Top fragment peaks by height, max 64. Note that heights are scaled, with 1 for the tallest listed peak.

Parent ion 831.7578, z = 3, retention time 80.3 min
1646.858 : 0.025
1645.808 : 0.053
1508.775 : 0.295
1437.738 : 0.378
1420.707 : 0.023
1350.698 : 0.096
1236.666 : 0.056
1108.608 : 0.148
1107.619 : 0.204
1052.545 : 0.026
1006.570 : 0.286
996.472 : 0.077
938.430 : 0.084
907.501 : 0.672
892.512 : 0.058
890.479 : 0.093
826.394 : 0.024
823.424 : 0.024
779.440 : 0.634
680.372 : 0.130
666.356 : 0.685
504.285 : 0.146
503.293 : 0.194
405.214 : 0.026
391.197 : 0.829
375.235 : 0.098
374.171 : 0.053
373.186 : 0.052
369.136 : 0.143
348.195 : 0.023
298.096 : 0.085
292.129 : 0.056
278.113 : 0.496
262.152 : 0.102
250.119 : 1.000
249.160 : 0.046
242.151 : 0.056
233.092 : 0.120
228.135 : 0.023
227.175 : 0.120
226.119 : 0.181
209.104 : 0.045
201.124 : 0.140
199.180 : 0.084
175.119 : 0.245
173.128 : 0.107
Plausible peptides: {"NYLLLAC[Carbamidomethyl]HASNETVQLYQLSR": "99%"}
Mods: carbamidomethylation on C7
Molecular formula: C109H173N31O34S
Theoretical neutral mass: 2492.2482 Da
Error: +1.4 ppm
Bonds covered: 17 of 20
Taxon: Arabidopsis thaliana
Labelled peaks:
1646.858 : 0.025 "?"
1645.808 : 0.053 "?"
1508.775 : 0.295 "y13"
1437.738 : 0.378 "y12"
1420.707 : 0.023 "y12-NH3"
1350.698 : 0.096 "y11"
1236.666 : 0.056 "y10"
1108.608 : 0.148 "?"
1107.619 : 0.204 "y9"
1052.545 : 0.026 "?"
1006.570 : 0.286 "y8"
996.472 : 0.077 "?"
938.430 : 0.084 "?"
907.501 : 0.672 "y7"
892.512 : 0.058 "?"
890.479 : 0.093 "y7-NH3"
826.394 : 0.024 "?"
823.424 : 0.024 "y14^2"
779.440 : 0.634 "y6"
680.372 : 0.130 "?"
666.356 : 0.685 "y5"
504.285 : 0.146 "b4"
503.293 : 0.194 "y4"
405.214 : 0.026 "internal QLY"
391.197 : 0.829 "b3"
375.235 : 0.098 "y3"
374.171 : 0.053 "b3-NH3"
373.186 : 0.052 "b3-H2O"
369.136 : 0.143 "internal AC[Carbamidomethyl]H"
348.195 : 0.023 "?"
298.096 : 0.085 "internal C[Carbamidomethyl]H"
292.129 : 0.056 "internal YQ"
278.113 : 0.496 "b2"
262.152 : 0.102 "y2"
250.119 : 1.000 "a2"
249.160 : 0.046 "?"
242.151 : 0.056 "internal QL"
233.092 : 0.120 "?"
228.135 : 0.023 "internal VQ"
227.175 : 0.120 "internal LL"
226.119 : 0.181 "?"
209.104 : 0.045 "internal HA"
201.124 : 0.140 "internal TV"
199.180 : 0.084 "internal LL-CO"
175.119 : 0.245 "y1"
173.128 : 0.107 "internal TV-CO"

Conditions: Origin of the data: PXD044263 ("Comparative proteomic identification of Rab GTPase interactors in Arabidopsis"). The biological source of the sample is Arabidopsis thaliana. The sample: strain: Col-0; material: roots; treatment: naphthyl acetic acid; dose: 5 µM; time: 3 days after treatment (17 days growth); medium: 0.3x Murashige and Skoog, 1% sucrose, liquid; extract: anti-GFP co-immunoprecipitation of crosslinked microsomes. The digestion used trypsin. The experiment used Q Exactive as its mass spectrometer.